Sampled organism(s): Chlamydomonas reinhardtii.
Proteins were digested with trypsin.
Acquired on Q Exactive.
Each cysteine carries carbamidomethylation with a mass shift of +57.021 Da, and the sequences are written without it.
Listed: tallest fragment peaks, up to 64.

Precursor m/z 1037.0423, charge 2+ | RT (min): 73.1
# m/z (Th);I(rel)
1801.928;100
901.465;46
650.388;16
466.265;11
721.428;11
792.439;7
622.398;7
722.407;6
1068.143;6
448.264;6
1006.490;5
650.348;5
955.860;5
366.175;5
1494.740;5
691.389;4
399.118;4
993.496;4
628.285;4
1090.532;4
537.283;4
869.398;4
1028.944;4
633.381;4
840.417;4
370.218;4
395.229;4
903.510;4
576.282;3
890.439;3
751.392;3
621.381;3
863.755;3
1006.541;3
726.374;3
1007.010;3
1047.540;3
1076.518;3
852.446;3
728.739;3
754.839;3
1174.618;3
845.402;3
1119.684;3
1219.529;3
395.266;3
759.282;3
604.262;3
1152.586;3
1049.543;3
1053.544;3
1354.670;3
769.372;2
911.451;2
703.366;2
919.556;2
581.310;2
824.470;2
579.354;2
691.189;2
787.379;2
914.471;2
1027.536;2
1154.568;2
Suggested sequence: AISPPLAAMTAQEAALSGAFR
Confidence: 90%
Molecular formula: C91H149N25O28S
Theoretical neutral mass: 2072.0725 Da
Backbone bonds with an ion: 8 of 20
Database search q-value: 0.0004
Protein: ABC transporter domain-containing protein (CHLRE_15g637761v5, A0A2K3CWL4)
Taxon: Chlamydomonas reinhardtii
Stretches of unproven order: A1-S3, M9-A11, Q12-E13, A14-L16, S17-R21
Peaks accounted for:
internal ISPP	395.229
b5-18	448.264
b5	466.265
y5	537.283
b6	579.354
internal PPLAAM	581.310
a7	622.398
b7	650.388
b8	721.428
y8	792.439
y18^2	901.465
b11-18	1006.541
y10	1049.543
y15	1494.740
y18	1801.928